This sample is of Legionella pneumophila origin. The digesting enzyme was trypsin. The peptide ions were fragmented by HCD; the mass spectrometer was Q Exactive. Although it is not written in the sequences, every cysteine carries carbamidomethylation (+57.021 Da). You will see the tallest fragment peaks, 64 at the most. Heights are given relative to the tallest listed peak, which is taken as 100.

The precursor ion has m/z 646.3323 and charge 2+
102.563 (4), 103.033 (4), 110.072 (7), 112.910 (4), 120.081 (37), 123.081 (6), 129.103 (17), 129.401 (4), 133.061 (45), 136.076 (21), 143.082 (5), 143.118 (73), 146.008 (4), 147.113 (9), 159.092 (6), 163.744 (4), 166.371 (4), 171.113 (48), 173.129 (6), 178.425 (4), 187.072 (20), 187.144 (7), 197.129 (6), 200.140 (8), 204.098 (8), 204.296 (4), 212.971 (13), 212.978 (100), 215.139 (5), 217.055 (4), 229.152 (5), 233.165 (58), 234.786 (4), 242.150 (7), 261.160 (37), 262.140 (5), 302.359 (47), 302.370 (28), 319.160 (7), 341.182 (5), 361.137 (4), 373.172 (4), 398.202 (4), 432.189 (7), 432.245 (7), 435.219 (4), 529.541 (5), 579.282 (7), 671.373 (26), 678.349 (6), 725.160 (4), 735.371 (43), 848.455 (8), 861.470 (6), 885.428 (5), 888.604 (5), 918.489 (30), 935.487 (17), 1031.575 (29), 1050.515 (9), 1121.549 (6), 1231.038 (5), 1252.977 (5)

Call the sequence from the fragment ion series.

Since the precursor at m/z 646.3323 has charge 2+, its neutral mass is 1290.650 Da.

y ladder (C-terminus first), start = water + proton (19.018):
y1 147.113: +128.095 = K
y2 262.140: +115.027 = D
y3 319.160: +57.020 = G
y4 432.245: +113.085 = L/I
y5 579.282: +147.037 = M(+15.99)
y6 678.349: +99.067 = V
y7 735.371: +57.022 = G
y8 848.455: +113.084 = L/I
y9 935.487: +87.032 = S
y10 1050.515: +115.028 = D
y11 1121.549: +71.034 = A
Whole peptide (MH+) minus the last y ion: 170.11 = a gap, perhaps A + V, or G + L/I

Stepping through the b ions from the N-terminus, beginning from a proton (1.007):
b2 171.113: +170.106 = a gap, perhaps A + V, or G + L/I
b3 242.150: +71.037 = A

These singly charged ions give only part of the sequence: [gap 170.106]ADSLGVM(+15.99)LGDK. L is written for L/I.

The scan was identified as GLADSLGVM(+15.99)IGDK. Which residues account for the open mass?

GL accounts for the 170.106 gap (calc. 170.106).
The whole peptide comes to 1290.649 Da, against 1290.650 measured.

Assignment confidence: 99%
Ions assigned: 129.103 [y1-H2O] | 143.118 [a2] | 147.113 [y1] | 171.113 [b2] | 242.150 [b3] | 262.140 [y2] | 319.160 [y3] | 373.172 [internal DSLG] | 432.245 [y4] | 579.282 [y5] | 671.373 [y7-CH4SO] | 678.349 [y6] | 735.371 [y7] | 848.455 [y8] | 935.487 [y9] | 1050.515 [y10] | 1121.549 [y11]